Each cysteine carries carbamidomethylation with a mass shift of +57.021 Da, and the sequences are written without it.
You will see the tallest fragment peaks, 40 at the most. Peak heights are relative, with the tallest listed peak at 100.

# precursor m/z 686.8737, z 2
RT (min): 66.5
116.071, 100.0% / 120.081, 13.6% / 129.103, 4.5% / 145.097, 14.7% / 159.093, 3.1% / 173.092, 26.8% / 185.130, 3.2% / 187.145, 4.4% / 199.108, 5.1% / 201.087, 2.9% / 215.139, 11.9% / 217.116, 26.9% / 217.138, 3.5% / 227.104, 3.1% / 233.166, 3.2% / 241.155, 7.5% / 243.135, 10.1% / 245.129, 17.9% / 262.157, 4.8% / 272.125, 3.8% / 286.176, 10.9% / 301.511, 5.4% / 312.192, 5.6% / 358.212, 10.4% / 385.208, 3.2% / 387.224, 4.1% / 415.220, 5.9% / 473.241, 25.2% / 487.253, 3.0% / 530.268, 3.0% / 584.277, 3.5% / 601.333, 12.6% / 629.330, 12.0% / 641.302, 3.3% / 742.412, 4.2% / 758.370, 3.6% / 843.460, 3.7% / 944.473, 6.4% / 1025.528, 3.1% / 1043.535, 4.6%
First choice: TAIEPFLDGVLTP - confident
Modifications: none; Chemical formula: C64H101N13O20; Precursor mass error: +3.1 ppm; Backbone bonds with an ion: 7 of 12; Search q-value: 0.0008; Measured neutral mass: 1371.733 Da
Annotated peaks: [(116.07, "y1+ +P"), (217.12, "y2+ +T"), (173.09, "b2+ +TA"), (286.18, "b3+ +I"), (415.22, "b4+ +E"), (944.47, "b9+"), (1043.54, "b10+ +V"), (199.11, "y2-H2O+"), (312.19, "y3-H2O+"), (843.46, "y8-H2O+"), (1025.53, "b10-H2O+"), (145.10, "a2+"), (387.22, "a4+"), (185.13, "internal AI"), (187.15, "internal LT-CO"), (215.14, "internal LT"), (227.10, "internal EP"), (243.14, "internal IE"), (245.13, "internal PF"), (272.13, "internal DGV"), (358.21, "internal PFL"), (385.21, "internal LDGV"), (473.24, "internal PFLD"), (487.25, "internal IEPF"), (629.33, "internal PFLDGV"), (120.08, "Imm-F")]

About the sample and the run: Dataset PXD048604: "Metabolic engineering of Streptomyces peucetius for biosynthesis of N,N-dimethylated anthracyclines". The sample analysed here came from Streptomyces peucetius subsp. caesius. Digestion protease: trypsin. Mass spectrometer Q Exactive HF, fragmentation HCD.